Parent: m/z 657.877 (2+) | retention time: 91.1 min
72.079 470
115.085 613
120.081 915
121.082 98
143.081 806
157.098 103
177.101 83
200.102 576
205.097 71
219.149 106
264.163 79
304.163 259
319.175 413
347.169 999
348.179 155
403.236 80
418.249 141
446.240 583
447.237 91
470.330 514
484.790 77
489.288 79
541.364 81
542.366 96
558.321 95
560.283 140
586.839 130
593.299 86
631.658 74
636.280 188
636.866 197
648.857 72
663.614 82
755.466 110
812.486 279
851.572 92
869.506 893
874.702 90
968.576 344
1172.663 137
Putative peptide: [Carbamyl]-VGFVGGVDAPLIK
Match probability: 0.90
PTMs: carbamylation on the N-terminus
Elemental formula: C61H99N15O17
Share of listed intensity explained: 84%
Bonds covered: 8 of 12
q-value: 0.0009
Measured neutral mass: 1313.739 Da
Stretches of unproven order: V7-D8, P10-K13
Ions assigned: 347.169 = b3, 120.081 = imm. F, 869.506 = y9, 143.081 = b1, 115.085 = a1, 446.240 = b4, 200.102 = b2, 470.330 = y4, 72.079 = imm. V, 319.175 = a3, 968.576 = y10, 812.486 = y8, 304.163 = internal GFV, 560.283 = b6, 1172.663 = y12, 586.839 = y12++, 755.466 = y7, 157.098 = internal VG, 121.082 = imm. F isotope, 558.321 = y11++, 177.101 = internal GF-CO, 541.364 = y5, 484.790 = y10++, 648.857 = prec-H2O++, 205.097 = internal GF

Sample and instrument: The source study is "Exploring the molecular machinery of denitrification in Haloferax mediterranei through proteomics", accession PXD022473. Derived from Haloferax mediterranei ATCC 33500. Sample conditions: strain: R-4 (ATCC 33500); material: membrane fraction (detergent micelles); genotype: wild type; treatment: anaerobic with 50 mM nitrate (denitrifying); time: 6 days anaerobic incubation; medium: 20% salt water with 0.5% yeast extract; extract: Triton X-100 solubilised membrane proteins; method: reversed-phase peptide LC, positive ESI QTOF, Auto MS/MS. The protease here was trypsin. Peptides were fragmented with CID.